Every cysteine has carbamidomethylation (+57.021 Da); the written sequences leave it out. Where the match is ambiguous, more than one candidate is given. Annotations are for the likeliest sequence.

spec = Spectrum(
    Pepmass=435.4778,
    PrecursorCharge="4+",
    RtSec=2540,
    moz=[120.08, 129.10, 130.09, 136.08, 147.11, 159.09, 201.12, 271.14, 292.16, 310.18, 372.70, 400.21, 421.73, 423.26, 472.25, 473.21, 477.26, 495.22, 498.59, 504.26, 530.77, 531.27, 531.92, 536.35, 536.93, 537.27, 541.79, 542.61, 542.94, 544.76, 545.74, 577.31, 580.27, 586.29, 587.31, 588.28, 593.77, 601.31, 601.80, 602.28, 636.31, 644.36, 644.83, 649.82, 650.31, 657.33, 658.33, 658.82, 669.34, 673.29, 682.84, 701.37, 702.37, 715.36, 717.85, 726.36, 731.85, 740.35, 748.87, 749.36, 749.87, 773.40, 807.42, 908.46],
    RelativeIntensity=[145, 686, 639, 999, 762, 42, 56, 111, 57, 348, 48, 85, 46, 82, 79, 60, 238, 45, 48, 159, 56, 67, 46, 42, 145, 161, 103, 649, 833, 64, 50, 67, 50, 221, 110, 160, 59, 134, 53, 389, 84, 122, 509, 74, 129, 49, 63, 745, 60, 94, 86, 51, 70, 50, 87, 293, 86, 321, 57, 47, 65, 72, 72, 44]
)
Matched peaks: y1-H2O (129.10); y1-NH3 (130.09); immonium Y (136.08); y1 (147.11); a2 (201.12); y2-H2O (292.16); y2 (310.18); y3 (423.26); b4 (472.25); int DRSN (473.21); y7 2+ (477.26); y12 3+ (504.26); int CRTL (531.27); y4 (536.35); y8 2+ (541.79); y13 3+ (542.61); y13 3+ isotope (542.94); y9 2+ (577.31); b5 (586.29); b10-NH3 2+ (593.77); b10 2+ (602.28); b11-H2O 2+ (649.82); b11-NH3 2+ (650.31); b6 (657.33); b11 2+ (658.82); b12 2+ (715.36)
Call: LDRSNAECRTLLYK
Certainty: 0.99
Modified residues: only the fixed ones
Theoretical neutral mass: 1737.8832 Da
Matched intensity: 66%
Cleavages seen: 10 of 13
Protein: Rab5 GDP/GTP exchange factor isoform X1 (LOC113504389, A0A7E5WP38)
Protein's organism: Trichoplusia ni
Observed mass: 1737.882 Da
Residues the ladder does not order: R3-S4, C8-T10

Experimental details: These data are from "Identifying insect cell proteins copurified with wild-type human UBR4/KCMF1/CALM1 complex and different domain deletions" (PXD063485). Origin (species): Trichoplusia ni. Experimental condition: strain: High Five cells; material: purified recombinant human UBR4/KCMF1/CALM1 complex with copurified insect proteins; extract: HisTrap affinity and size-exclusion purification. Enzymatic digestion was performed using trypsin. The peptide ions were fragmented by HCD; the mass spectrometer was Orbitrap Exploris 480.